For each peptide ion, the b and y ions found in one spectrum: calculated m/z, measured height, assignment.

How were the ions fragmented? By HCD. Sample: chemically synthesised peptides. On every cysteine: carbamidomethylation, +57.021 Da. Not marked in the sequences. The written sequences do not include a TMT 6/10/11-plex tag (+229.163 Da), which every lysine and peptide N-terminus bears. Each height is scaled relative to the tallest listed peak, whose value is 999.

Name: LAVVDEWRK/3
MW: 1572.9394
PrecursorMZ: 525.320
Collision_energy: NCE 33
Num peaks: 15
266.692 10 y(2)(2+)
343.254 120 b(1)
359.732 999 y(3)(2+)
376.276 220 y(1)
414.291 140 b(2)
424.253 889 y(4)(2+)
481.766 20 y(5)(2+)
513.360 250 b(3)
531.301 10 y(6)(2+)
580.835 30 y(7)(2+)
599.843 20 b(8)(2+)
612.428 70 b(4)
616.353 110 y(8)(2+)
727.455 380 b(5)
856.498 170 b(6)

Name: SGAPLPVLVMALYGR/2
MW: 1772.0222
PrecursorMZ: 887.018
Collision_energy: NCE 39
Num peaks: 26
175.119 320 y(1)
232.140 90 y(2)
317.202 280 b(1)
374.224 679 b(2)
395.204 100 y(3)
445.261 999 b(3)
508.288 100 y(4)
542.314 230 b(4)
579.325 110 y(5)
655.398 789 b(5)
710.365 140 y(6)
752.450 30 b(6)
809.434 140 y(7)
851.519 420 b(7)
922.518 170 y(8)
964.603 210 b(8)
1021.586 70 y(9)
1063.671 90 b(9)
1118.639 659 y(10)
1194.712 40 b(10)
1231.723 90 y(11)
1265.749 40 b(11)
1328.776 629 y(12)
1378.833 10 b(12)
1399.813 80 y(13)
1456.834 160 y(14)

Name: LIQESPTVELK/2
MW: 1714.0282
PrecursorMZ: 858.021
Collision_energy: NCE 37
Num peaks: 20
343.254 999 b(1)
376.276 450 y(1)
456.338 559 b(2)
458.289 10 y(6)(2+)
489.360 410 y(2)
584.397 390 b(3)
618.402 300 y(3)
713.440 460 b(4)
717.471 130 y(4)
800.472 400 b(5)
818.518 60 y(5)
915.571 519 y(6)
998.572 130 b(7)
1002.603 270 y(7)
1097.640 90 b(8)
1131.646 120 y(8)
1226.683 150 b(9)
1259.704 140 y(9)
1339.767 40 b(10)
1372.788 130 y(10)

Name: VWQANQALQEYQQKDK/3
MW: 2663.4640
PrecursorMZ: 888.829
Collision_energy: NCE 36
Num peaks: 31
329.239 818 b(1)
376.276 999 y(1)
424.784 61 y(3)(2+)
488.813 61 y(4)(2+)
491.303 212 y(2)
515.318 424 b(2)
552.843 121 y(5)(2+)
634.374 242 y(6)(2+)
643.377 575 b(3)
698.895 151 y(7)(2+)
714.414 363 b(4)
762.925 151 y(8)(2+)
819.467 151 y(9)(2+)
828.457 303 b(5)
848.561 182 y(3)
854.985 91 y(10)(2+)
956.515 333 b(6)
976.036 91 y(12)(2+)
976.619 212 y(4)
1011.555 212 y(13)(2+)
1027.552 363 b(7)
1075.584 91 y(14)(2+)
1104.678 182 y(5)
1140.636 272 b(8)
1145.105 242 b(15)(2+)
1168.624 303 y(15)(2+)
1267.741 212 y(6)
1268.695 212 b(9)
1396.784 212 y(7)
1397.737 212 b(10)
1524.842 151 y(8)

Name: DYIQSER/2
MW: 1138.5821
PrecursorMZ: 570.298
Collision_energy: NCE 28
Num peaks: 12
175.119 999 y(1)
304.162 50 y(2)
345.197 460 b(1)
391.194 50 y(3)
508.260 160 b(2)
519.252 70 y(4)
621.345 320 b(3)
632.336 70 y(5)
749.403 270 b(4)
795.400 250 y(6)
836.435 100 b(5)
965.478 310 b(6)

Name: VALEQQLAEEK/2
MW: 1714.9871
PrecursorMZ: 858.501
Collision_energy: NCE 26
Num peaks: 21
329.239 999 b(1)
376.276 759 y(1)
400.276 679 b(2)
505.318 569 y(2)
513.360 619 b(3)
634.361 390 y(3)
642.402 739 b(4)
694.385 30 y(10)(2+)
705.398 669 y(4)
770.461 390 b(5)
818.482 450 y(5)
898.520 430 b(6)
946.541 290 y(6)
1011.604 350 b(7)
1074.599 370 y(7)
1082.641 230 b(8)
1203.642 340 y(8)
1211.683 220 b(9)
1316.726 240 y(9)
1340.726 230 b(10)
1387.763 509 y(10)

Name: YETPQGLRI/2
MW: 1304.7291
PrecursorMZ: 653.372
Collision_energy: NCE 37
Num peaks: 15
132.102 67 y(1)
288.203 54 y(2)
342.214 108 y(6)(2+)
393.234 364 b(1)
401.287 54 y(3)
458.309 67 y(4)
522.276 742 b(2)
587.825 419 b(8)(2+)
623.324 999 b(3)
683.420 364 y(6)
784.468 378 y(7)
848.435 297 b(5)
905.457 500 b(6)
913.510 257 y(8)
1018.541 162 b(7)

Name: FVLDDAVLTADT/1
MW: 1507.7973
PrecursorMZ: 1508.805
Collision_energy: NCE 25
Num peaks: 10
476.307 160 b(2)
589.391 160 b(3)
704.418 450 b(4)
819.445 629 b(5)
890.482 460 b(6)
989.551 999 b(7)
1102.635 809 b(8)
1203.682 380 b(9)
1274.719 160 b(10)
1389.746 430 b(11)